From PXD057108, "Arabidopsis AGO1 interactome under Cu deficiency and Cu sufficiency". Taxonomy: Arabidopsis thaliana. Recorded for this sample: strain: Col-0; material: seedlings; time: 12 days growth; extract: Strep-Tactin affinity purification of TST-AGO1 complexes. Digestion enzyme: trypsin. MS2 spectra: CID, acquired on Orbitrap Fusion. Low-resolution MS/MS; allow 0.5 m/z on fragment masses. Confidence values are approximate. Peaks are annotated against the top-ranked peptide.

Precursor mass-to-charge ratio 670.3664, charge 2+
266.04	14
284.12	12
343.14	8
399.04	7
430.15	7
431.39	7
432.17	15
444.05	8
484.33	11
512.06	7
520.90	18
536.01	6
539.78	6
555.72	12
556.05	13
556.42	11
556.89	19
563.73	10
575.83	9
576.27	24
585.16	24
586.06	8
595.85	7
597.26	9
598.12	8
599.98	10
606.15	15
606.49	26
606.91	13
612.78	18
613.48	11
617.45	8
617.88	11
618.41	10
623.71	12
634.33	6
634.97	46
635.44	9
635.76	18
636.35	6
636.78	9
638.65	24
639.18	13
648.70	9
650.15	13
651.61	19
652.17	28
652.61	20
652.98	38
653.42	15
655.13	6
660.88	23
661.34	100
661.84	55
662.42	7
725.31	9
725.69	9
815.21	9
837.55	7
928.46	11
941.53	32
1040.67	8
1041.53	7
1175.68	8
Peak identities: 284.12 is y2; 725.31 is y6; 941.53 is y8; 1040.67 is y9; 520.90 is y9^2; 634.97 is y11^2; 399.04 is b4; 815.21 is b8; 928.46 is b9; 837.55 is y7-17; 1175.68 is b11-18; 597.26 is b6-18 or b11^2; 661.34 is parent-18^2; 1041.53 is y9 13C
Putative IDs:
1. AVEVSEEAIKHK [99%]
Elemental formula: C58H98N16O20
Error: +2.9 ppm
Intensity explained: 29%
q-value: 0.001
Stretches of unproven order: V2-E3, S5-E6, E7-A8, H11-K12